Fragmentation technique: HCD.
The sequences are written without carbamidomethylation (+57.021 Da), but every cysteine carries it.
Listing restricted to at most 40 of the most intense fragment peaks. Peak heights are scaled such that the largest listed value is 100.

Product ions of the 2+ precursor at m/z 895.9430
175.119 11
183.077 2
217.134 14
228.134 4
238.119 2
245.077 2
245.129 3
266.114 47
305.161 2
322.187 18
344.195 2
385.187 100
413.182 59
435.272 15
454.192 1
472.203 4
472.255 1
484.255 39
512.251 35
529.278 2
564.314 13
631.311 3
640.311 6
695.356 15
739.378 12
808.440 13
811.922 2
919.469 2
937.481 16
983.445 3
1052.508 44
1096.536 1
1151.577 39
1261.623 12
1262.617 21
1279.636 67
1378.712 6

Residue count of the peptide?
The peptide is 15 residues long.

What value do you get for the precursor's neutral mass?
1789.871 Da; that is (m/z − 1.00728) times 2.

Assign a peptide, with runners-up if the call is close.
[Gln->pyro-Glu]-QGPFVQVDELMEIFR, confident

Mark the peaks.
175.119,y1
217.134,internal PF-CO
228.134,internal VQ
238.119,a3
245.077,internal DE
245.129,internal PF
266.114,b3
305.161,y2-NH3
322.187,y2
344.195,internal PFV
385.187,a4
413.182,b4
435.272,y3
472.203,internal QVDE
472.255,internal PFVQ
484.255,a5
512.251,b5
564.314,y4
631.311,y10-H2O++
640.311,b6
695.356,y5
739.378,b7
808.440,y6
811.922,y13++
919.469,y7-H2O
937.481,y7
983.445,b9
1052.508,y8
1096.536,b10
1151.577,y9
1261.623,y10-H2O
1262.617,y10-NH3
1279.636,y10
1378.712,y11

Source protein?
Cleavage stimulation factor subunit 3 (CSTF3, Q12996), residues 630 to 644.

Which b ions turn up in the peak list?
b3, b4, b5, b6, b7, b9 and b10.

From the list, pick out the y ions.
y1, y2, y3, y4, y5, y6, y7, y8, y9, y10, y11 and y13.